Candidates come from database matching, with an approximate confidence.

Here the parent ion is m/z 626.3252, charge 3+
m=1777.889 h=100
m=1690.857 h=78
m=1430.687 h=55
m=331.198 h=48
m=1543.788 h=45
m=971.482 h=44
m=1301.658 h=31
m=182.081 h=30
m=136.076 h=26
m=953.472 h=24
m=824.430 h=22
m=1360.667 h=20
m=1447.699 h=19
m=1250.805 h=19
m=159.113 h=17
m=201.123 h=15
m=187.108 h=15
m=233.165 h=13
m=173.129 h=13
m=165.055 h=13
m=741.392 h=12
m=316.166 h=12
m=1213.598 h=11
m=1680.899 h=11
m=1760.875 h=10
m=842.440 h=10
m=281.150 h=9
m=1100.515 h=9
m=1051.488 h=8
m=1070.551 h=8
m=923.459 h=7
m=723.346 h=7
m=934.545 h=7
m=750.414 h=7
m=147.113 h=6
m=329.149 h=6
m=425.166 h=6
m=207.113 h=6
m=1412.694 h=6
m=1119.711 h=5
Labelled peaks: y14 at 1777.889; y13 at 1690.857; y3 at 331.198; y12 at 1543.788; y10 at 1301.658; imm(Y) at 136.076; a2 at 159.113; b2 at 187.108; b3-H2O at 316.166; y14-NH3 at 1760.875; y1 at 147.113; y11-H2O at 1412.694
Best hit: VSFLEYRTFQFQPSK, probability 99%
Chemical formula: C89H129N21O24 | Precursor error: +1.0 ppm | Bonds covered: 6 of 14 | Protein: Scavenger receptor class B member 1 (SCARB1, Q8WTV0)

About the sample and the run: Organisms in this study: Homo sapiens and Human immunodeficiency virus 1. No digest: the peptides were measured without adding a protease. The mass spectrometer used for acquisition was Q Exactive HF.